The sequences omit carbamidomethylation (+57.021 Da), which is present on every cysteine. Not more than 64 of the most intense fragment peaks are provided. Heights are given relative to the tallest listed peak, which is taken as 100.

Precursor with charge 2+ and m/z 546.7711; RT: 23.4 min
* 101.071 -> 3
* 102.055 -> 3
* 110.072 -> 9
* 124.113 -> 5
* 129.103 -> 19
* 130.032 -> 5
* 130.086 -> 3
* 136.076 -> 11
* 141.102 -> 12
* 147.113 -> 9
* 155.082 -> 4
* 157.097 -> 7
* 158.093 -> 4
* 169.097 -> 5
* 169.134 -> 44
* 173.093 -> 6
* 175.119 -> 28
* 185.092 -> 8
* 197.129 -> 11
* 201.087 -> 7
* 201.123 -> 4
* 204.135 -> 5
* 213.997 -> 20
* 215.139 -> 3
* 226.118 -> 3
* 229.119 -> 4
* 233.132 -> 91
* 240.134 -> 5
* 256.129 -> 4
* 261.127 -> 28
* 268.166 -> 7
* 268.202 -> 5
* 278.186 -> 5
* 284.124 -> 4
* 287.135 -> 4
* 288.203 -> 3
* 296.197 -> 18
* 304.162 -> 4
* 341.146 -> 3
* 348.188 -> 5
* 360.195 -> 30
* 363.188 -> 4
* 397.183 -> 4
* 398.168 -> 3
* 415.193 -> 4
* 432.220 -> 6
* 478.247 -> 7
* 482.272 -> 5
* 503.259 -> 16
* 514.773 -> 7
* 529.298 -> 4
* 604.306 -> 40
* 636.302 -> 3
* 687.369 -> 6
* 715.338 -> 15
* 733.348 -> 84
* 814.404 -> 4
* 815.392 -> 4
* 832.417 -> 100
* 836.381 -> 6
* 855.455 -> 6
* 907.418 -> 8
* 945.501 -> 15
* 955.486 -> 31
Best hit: M[Oxidation]LVETAQER
Confidence in the match: firm
Modified residues: oxidation on M1
Molecular formula: C44H77N13O17S
Mass error: -0.4 ppm
Share of listed intensity explained: 64%
Bond coverage: 8 of 8
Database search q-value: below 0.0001
Order not shown by the fragments: none
Annotation: 101.071 -> Imm-Q, 102.055 -> Imm-E, 155.082 -> internal-TA-H2O, 158.093 -> y1-NH3+, 173.093 -> internal-TA, 175.119 -> y1+, 197.129 -> b2-CH4SO+, 201.123 -> internal-VE-CO, 229.119 -> internal-VE, 233.132 -> a2+, 261.127 -> b2+, 287.135 -> y2-NH3+, 296.197 -> b3-CH4SO+, 304.162 -> y2+, 360.195 -> b3+, 415.193 -> y3-NH3+, 432.220 -> y3+, 503.259 -> y4+, 514.773 -> precursor-CH4SO++, 604.306 -> y5+, 715.338 -> y6-H2O+, 733.348 -> y6+, 814.404 -> y7-H2O+, 815.392 -> y7-NH3+, 832.417 -> y7+, 945.501 -> y8+

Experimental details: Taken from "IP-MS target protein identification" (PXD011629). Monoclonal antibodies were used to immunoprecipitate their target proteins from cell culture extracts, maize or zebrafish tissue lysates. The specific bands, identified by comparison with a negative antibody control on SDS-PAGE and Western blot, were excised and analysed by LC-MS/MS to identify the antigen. Sample details: material: SDS-PAGE gel band of immunoprecipitate; treatment: immunoprecipitation with monoclonal antibody; extract: antibody pull-down, in-gel digest. Proteins were cut into peptides with trypsin. Precursor fragmentation: HCD.